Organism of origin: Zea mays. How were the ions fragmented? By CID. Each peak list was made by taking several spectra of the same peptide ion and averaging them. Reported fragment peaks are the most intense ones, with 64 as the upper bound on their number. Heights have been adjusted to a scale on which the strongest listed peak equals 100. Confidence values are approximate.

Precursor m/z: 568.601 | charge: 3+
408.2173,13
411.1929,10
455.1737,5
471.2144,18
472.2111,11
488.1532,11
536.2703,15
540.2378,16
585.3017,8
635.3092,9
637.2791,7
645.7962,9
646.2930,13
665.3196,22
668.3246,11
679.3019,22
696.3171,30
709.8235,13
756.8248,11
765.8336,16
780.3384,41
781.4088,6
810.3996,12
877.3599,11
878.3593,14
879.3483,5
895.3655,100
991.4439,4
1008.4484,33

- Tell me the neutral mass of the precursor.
  1702.781 Da, which is the difference m/z − 1.00728 multiplied by 3.

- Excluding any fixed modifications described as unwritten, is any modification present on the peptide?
  No reportable modification.

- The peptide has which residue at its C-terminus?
  Lysine, symbol K.

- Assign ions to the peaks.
  408.2173 [y3 +FNK]; 536.2703 [y4 +Q]; 665.3196 [y5 +E]; 780.3384 [y6 +D]; 895.3655 [y7 +D]; 1008.4484 [y8 +I]; 645.7962 [y11++ +GPQ]; 709.8235 [y12++ +Q]; 471.2144 [b5]; 696.3171 [b7 +PQ]; 877.3599 [y7-H2O]; 878.3593 [y7-NH3]; 991.4439 [y8-NH3]; 637.2791 [y11-NH3++]; 765.8336 [y13-NH3++]; 679.3019 [b7-NH3]; 668.3246 [a7]; 411.1929 [QGPQ internal]; 488.1532 [DDEQ internal]; 472.2111 [b5 iso1]; 646.2930 [y11++ iso1]; 879.3483 [y7-NH3 iso1]

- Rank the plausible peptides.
  * GVEQGPQIDDEQFNK [0.99]

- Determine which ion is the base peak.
  You are looking at y7 at m/z 895.3655, which corresponds to the last 7 residues (DDEQFNK), charge 1+.